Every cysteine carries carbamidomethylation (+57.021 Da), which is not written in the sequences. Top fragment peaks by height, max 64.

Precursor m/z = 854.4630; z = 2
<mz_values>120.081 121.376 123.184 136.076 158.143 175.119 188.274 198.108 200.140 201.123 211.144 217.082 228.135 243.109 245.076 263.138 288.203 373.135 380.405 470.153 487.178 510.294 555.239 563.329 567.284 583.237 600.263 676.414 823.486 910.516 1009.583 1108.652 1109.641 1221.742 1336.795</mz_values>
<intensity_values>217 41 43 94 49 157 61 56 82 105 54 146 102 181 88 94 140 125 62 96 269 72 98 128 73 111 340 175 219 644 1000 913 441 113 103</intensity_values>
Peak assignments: 120.081 = imm(F) | 175.119 = y1 | 200.140 = NL-CO internal | 217.082 = a2 | 228.135 = NL internal | 243.109 = QN internal | 245.076 = b2 | 288.203 = y2 | 373.135 = b3 | 470.153 = b4-NH3 | 487.178 = b4 | 563.329 = y4 | 583.237 = b5-NH3 | 600.263 = b5 | 676.414 = y5 | 823.486 = y6 | 910.516 = y7 | 1009.583 = y8 | 1108.652 = y9 | 1221.742 = y10
Assignment: DEQNLVVSFLQFIR (99%)
Molecular formula: C78H122N20O23 | Monoisotopic mass: 1706.8992 Da | Share of listed intensity explained: 78% | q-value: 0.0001 | Measured neutral mass: 1706.911 Da | Stretches of unproven order: D1-E2, Q11-F12

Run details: Peptides were produced with trypsin as the protease. Fragmentation method: HCD.